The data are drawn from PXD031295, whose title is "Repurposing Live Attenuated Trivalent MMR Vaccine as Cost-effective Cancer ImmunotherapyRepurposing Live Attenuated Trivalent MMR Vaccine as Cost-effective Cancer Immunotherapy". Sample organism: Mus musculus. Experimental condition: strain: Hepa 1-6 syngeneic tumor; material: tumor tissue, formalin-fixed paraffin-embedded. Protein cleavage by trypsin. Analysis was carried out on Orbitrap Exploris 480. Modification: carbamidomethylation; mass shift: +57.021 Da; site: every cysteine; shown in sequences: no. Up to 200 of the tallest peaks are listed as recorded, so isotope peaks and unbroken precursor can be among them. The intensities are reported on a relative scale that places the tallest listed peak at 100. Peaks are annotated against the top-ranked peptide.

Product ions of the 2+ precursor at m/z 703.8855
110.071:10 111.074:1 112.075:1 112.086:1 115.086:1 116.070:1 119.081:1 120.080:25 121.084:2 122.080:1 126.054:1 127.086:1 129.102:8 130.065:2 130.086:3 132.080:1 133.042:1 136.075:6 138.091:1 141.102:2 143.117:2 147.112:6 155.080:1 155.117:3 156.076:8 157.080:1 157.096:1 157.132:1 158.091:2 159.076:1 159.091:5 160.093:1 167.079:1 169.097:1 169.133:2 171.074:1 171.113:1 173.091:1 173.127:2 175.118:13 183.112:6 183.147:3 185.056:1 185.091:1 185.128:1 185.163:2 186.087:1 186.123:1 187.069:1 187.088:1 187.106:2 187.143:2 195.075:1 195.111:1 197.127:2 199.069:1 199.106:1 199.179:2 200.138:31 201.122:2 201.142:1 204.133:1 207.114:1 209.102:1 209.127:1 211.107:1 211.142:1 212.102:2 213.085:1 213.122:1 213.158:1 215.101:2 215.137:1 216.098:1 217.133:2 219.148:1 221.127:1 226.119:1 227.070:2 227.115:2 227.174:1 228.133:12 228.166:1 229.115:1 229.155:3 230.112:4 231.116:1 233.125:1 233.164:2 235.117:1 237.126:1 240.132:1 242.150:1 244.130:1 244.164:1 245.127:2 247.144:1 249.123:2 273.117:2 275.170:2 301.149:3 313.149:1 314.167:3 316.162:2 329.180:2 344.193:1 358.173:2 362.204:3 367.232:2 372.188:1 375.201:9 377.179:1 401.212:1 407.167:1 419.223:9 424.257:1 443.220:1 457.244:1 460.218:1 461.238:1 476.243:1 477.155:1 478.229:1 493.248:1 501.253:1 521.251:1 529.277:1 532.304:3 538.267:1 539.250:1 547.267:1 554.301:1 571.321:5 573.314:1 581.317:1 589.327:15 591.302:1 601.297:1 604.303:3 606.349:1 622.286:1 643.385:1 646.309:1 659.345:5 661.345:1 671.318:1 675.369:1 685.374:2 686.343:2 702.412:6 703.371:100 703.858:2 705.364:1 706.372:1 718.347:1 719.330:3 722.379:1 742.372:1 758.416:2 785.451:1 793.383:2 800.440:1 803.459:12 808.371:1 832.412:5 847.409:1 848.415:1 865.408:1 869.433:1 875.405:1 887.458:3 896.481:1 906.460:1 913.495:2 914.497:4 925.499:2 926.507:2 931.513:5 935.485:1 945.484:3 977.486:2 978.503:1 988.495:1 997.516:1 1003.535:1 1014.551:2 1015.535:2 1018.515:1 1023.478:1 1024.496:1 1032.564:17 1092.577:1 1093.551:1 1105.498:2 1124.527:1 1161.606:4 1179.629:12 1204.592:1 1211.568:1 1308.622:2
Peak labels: 147.112 [y1], 275.170 [y2], 362.204 [y3], 419.223 [y4], 532.304 [y5], 589.327 [y6], 803.459 [y8], 931.513 [y9], 1032.564 [y10], 1179.629 [y11], 228.133 [b2], 375.201 [b3], 476.243 [b4], 604.303 [b5], 129.102 [y1-H2O], 130.086 [y1-NH3], 344.193 [y3-H2O], 401.212 [y4-H2O], 571.321 [y6-H2O], 785.451 [y8-H2O], 914.497 [y9-NH3], 1014.551 [y10-H2O], 1015.535 [y10-NH3], 581.317 [y11-H2O^2+], 211.107 [b2-NH3], 358.173 [b3-NH3], 200.138 [a2], 143.117 [LG-CO internal], 171.113 [LG internal], 187.143 [TL-CO internal], 197.127 [TL-H2O internal], 212.102 [TQ-H2O internal], 215.137 [TL internal], 216.098 [SQ internal], 221.127 [FT-CO internal], 230.112 [TQ internal], 249.123 [FT internal], 273.117 [GSQ internal], 377.179 [FTQ internal], 478.229 [FTQT internal], 120.080 [imm(F)], 121.084 [imm(F) isotope], 201.142 [a2 isotope], 231.116 [TQ internal isotope]
Best match: NLFTQTLGLGSQK
Reliability: firm, 99%
Modified residues: none
Molecular formula: C62H103N17O20
Monoisotopic mass: 1405.7565 Da
Precursor mass error: -0.1 ppm
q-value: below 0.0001
Protein match: NAD-dependent protein deacetylase sirtuin-2 (Sirt2, Q8VDQ8)
Location: 43-55
Protein's organism: Mus musculus
Measured neutral mass: 1405.756 Da